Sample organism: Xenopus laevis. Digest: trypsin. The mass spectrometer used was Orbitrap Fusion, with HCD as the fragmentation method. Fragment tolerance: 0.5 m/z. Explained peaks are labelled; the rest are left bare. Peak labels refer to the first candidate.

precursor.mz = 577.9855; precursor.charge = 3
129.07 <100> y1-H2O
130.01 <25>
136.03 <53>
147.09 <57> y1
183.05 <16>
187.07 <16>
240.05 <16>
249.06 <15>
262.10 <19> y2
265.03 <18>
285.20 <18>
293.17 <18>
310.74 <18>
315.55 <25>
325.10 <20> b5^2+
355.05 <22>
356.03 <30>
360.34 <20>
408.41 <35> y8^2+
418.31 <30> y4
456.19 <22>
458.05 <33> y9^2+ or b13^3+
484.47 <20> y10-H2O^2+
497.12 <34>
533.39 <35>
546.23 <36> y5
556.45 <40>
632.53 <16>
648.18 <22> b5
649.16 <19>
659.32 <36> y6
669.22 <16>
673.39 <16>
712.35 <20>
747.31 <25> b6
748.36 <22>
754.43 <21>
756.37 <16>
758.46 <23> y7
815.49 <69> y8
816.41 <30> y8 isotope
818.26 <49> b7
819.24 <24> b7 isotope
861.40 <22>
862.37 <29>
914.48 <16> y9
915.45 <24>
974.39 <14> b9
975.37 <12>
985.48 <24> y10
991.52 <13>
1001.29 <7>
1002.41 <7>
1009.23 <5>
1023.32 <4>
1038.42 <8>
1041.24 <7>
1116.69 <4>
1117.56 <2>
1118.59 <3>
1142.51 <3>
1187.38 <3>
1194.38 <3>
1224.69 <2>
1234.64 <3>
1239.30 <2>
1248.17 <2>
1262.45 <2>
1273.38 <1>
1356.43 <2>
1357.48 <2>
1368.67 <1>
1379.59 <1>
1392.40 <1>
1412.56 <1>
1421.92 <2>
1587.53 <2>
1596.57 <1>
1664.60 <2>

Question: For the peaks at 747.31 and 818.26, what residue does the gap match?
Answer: Here the gap is 70.95, a match for alanine (A) with its residue mass of 71.04.

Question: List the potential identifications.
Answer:
1) DM[+15.9949]RQTVAVGVIKGVDK: very high

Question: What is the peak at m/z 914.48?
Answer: The identity of the m/z 914.48 peak is y9: the last 9 residues (VGVIKGVDK), charge 1+.

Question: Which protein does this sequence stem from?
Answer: Elongation factor 1-alpha, oocyte form (eef1ao, P17507), residues 428 to 443; the same sequence is also encoded elsewhere (other genes: 2).

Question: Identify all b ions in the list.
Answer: b5, b6, b7 and b9.